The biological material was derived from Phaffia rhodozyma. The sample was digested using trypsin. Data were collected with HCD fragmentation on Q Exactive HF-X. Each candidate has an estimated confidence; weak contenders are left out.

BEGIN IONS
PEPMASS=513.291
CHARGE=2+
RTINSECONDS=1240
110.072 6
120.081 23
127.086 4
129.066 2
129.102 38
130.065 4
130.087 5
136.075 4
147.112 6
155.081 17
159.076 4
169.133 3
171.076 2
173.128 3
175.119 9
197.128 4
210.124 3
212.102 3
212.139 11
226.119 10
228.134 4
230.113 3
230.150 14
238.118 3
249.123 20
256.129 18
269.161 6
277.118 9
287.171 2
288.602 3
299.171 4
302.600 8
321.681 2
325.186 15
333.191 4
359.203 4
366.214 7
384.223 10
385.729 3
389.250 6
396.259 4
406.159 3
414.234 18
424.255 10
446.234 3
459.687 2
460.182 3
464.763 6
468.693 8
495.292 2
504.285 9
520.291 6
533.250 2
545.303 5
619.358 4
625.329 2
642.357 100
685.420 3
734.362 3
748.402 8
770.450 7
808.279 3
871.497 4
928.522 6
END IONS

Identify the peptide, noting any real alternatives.
PGTKPVSPSR
Probability: 0.99

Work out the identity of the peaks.
  642.36 y6
  256.13 b3
  155.08 b2
  325.19 b7-H2O²⁺
  230.15 int TK
  212.14 int TK-H2O
  384.22 b4
  175.12 y1
  504.29 precursor-H2O²⁺
  366.21 b4-H2O
  770.45 y7
  464.76 y9²⁺
  928.52 y9
  269.16 int GTK-H2O
  545.30 y5
  197.13 int PV
  228.13 a3
  359.20 y3
  871.50 y8
  127.09 a2
  159.08 int GT
  446.23 y4
  169.13 int PV-CO
  385.73 y7²⁺
  238.12 b3-H2O
  321.68 y6²⁺
  287.17 int GTK
  625.33 y6-NH3

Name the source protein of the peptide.
Cytochrome b5 (A0A0F7SQR3), residues 113 to 122; the same sequence is also encoded elsewhere (other genes: 1).